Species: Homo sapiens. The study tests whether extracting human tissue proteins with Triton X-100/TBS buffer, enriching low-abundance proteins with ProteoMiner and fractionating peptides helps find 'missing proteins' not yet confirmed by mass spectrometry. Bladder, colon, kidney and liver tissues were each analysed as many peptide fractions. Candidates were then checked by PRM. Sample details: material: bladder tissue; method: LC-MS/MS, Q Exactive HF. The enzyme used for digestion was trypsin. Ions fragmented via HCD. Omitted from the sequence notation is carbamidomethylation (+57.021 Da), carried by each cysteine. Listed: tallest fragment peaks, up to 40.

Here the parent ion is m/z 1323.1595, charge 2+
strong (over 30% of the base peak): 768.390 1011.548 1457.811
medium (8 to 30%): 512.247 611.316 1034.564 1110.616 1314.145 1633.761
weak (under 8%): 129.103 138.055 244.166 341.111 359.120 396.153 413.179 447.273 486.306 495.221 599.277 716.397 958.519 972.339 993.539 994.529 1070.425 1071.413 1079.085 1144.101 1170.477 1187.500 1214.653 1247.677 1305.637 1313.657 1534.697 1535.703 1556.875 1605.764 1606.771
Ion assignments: {"1011.548": "y9", "1457.811": "y13", "1633.761": "b15", "1314.145": "p-NH3++", "611.316": "int(PSNNVV)", "1034.564": "y19++", "512.247": "int(PSNNV)", "1110.616": "y10", "244.166": "y2", "1556.875": "y14", "1535.703": "b14 13C", "994.529": "y9-NH3", "1071.413": "b10-NH3", "1170.477": "b11-NH3", "1534.697": "b14", "1247.677": "y11", "1187.500": "b11", "486.306": "y4", "1070.425": "b10-H2O", "1313.657": "p-H2O++", "413.179": "int(PSNN)", "359.120": "b3", "341.111": "b3-H2O", "993.539": "y9-H2O", "447.273": "int(VPIH)", "129.103": "y1-H2O", "1606.771": "a15 13C", "716.397": "y6", "972.339": "b9-NH3", "1605.764": "a15"}
Putative peptide: ENDMSPSNNVVPIHVPPTTENKPK picked at isotope +1
Conf.: probable, 90%
Competing matches: nothing close
Chemical formula: C113H182N32O39S; Backbone bonds with an ion: 10 of 23; From protein: Ras-related protein Rab-11A (RAB11A, P62491); Residues whose order the peaks leave open: E1-D3, M4-S5, P6-V10, P12-I13, P16-T18, T19-E20, N21-K22, P23-K24